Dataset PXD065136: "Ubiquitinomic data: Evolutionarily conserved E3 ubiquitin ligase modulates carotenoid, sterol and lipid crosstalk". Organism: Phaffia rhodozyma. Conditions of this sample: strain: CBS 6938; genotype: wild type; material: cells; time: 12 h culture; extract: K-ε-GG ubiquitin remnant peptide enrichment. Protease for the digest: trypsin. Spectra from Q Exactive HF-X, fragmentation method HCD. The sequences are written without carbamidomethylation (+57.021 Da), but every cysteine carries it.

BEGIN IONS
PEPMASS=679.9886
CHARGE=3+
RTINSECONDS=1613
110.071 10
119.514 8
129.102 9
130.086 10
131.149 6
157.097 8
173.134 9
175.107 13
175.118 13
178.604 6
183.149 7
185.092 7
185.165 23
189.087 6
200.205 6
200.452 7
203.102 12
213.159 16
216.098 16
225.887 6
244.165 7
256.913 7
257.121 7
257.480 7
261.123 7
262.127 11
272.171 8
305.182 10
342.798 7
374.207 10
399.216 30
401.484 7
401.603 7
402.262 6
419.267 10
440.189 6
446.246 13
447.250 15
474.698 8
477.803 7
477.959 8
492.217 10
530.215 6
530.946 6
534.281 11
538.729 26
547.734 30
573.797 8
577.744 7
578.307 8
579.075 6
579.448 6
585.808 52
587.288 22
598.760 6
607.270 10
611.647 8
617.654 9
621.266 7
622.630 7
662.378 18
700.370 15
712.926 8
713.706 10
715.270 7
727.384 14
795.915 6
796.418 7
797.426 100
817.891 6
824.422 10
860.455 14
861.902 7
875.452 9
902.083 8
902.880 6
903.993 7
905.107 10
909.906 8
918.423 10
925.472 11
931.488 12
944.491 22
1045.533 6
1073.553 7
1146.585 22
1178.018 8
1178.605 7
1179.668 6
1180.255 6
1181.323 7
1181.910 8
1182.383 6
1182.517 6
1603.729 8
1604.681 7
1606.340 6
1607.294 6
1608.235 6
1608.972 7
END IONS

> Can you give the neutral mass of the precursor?
The neutral mass is 2036.944 Da, from (m/z − 1.00728) × 3.

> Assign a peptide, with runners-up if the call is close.
TTNSHNSHSQFPLSNNPR - confident

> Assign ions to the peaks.
175.118 (y_1 +R) | 272.171 (y_2 +P) | 587.288 (y_5 +SNN) | 700.370 (y_6 +L) | 797.426 (y_7 +P) | 399.216 (y_7²⁺) | 944.491 (y_8 +F) | 817.891 (y_14²⁺) | 918.423 (y_16²⁺ +NS) | 203.102 (b_2 +TT) | 440.189 (b_8²⁺) | 547.734 (b_10²⁺ +SQ) | 621.266 (b_11²⁺ +F) | 909.906 (y_16-NH3²⁺) | 185.092 (b_2-H2O) | 474.698 (b_9-H2O²⁺) | 538.729 (b_10-H2O²⁺) | 175.107 (a_2) | 110.071 (immonium H)